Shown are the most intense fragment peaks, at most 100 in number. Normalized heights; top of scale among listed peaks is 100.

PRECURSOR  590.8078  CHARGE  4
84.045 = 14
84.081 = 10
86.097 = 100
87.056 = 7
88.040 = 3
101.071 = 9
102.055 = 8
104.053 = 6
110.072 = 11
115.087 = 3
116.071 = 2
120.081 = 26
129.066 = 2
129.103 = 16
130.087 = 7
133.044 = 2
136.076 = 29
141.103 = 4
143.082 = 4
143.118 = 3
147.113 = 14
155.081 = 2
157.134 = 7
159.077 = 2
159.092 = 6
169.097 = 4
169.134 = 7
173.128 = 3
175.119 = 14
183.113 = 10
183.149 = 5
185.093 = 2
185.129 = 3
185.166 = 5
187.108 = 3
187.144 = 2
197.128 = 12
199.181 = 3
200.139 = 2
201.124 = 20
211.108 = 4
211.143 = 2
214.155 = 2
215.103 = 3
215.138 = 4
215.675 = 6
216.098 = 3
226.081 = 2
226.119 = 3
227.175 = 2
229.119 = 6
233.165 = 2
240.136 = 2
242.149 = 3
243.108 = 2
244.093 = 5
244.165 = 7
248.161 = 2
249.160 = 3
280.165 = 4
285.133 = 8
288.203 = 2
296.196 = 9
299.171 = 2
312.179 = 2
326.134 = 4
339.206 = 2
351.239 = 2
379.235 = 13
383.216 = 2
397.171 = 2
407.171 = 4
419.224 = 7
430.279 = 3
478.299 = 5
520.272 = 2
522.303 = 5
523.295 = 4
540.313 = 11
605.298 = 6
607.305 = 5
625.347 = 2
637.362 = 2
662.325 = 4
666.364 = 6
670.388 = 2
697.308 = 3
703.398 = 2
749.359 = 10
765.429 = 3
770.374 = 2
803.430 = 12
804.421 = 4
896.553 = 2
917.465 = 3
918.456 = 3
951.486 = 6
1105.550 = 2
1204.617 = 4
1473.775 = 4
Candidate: QILANPIQDYVSTNPVSHAHR, probability 0.99
PTMs: none; Calculated mass: 2359.2033 Da; Share of listed intensity explained: 39%
Annotation:
175.119,y1 +R
312.179,y2 +H
383.216,y3 +A
520.272,y4 +H
607.305,y5 +S
803.430,y7 +PV
917.465,y8 +N
1105.550,y10 +ST
1204.617,y11 +V
242.149,b2 +QI
540.313,b5 +LAN
637.362,b6 +P
522.303,b5-H2O
523.295,b5-NH3
101.071,a1
214.155,a2
299.171,internal-LAN
84.045,Imm-Q-NH3
86.097,Imm-L/I
87.056,Imm-N
88.040,Imm-D
110.072,Imm-H
136.076,Imm-Y

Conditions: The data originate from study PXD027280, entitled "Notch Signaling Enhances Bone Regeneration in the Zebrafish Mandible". The sample is from Danio rerio. Recorded for this sample: material: regenerating mandible tissue. Protease: trypsin. Recorded on Q Exactive HF. Peaks come from MaxQuant's processed lists, in which most multiply charged fragments are given as 1+.